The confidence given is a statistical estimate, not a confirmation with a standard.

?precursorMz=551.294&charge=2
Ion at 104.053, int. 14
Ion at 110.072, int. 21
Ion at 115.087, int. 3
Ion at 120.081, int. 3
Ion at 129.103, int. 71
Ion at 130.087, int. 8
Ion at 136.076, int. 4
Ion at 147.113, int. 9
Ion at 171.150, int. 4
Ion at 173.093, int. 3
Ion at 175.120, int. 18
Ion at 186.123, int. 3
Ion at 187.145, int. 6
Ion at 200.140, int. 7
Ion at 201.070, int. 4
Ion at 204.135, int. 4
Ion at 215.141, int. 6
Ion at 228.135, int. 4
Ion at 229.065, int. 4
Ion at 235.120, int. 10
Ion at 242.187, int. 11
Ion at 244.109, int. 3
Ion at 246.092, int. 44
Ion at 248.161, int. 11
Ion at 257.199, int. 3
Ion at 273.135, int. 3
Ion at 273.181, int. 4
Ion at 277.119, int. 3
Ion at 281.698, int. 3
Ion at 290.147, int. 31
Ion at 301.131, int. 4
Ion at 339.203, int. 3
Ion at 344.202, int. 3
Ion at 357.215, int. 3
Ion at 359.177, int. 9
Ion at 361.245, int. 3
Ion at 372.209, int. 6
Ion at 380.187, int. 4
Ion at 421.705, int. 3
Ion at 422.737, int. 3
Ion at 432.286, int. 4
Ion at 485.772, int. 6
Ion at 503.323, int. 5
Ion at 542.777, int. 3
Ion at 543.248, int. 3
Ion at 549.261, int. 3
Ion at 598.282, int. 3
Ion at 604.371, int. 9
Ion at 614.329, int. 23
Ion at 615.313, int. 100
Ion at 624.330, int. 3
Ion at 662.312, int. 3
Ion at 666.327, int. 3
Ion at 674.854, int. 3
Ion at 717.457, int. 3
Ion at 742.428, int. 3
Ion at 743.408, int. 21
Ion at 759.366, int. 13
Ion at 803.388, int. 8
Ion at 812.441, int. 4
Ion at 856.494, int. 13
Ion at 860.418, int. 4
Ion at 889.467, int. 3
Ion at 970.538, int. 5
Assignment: MNLKPLN(deam)DR
Match probability: 98%
Other contenders: none
Modified residues: deamidation on N7 | Chemical formula: C46H80N14O15S | Calculated monoisotopic mass: 1100.5648 Da | Matched intensity: 49% | Bond coverage: 6 of 8 | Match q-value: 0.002 | Source protein: Co-chaperonin GroES (groES, Q72AL5) | Organism: Nitratidesulfovibrio vulgaris | Observed mass: 1100.573 Da
Explained peaks:
- imm. M, 104.053
- y1, 175.120
- internal-NL-CO, 200.140
- internal-NL, 228.135
- b2-NH3, 229.065
- internal-LK, 242.187
- b2, 246.092
- y2, 290.147
- b3, 359.177
- y6^2, 372.209
- y8^2, 485.772
- precursor-NH3^2, 542.777
- y5-NH3, 598.282
- y5, 615.313
- y6, 743.408
- b7, 812.441
- y7, 856.494
- y8, 970.538

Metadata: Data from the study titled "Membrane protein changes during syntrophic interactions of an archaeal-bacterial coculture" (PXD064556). Species in the dataset: Nitratidesulfovibrio vulgaris str. Hildenborough and Methanococcus maripaludis S2. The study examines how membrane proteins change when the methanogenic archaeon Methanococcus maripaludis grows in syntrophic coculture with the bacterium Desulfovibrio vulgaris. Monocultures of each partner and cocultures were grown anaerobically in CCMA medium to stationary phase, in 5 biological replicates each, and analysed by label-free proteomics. Experimental condition: material: whole cells; medium: CCMA medium, anaerobic, 37 °C; time: stationary phase. The digestion used trypsin. Note that the data were acquired on Orbitrap Exploris 480 with HCD fragmentation.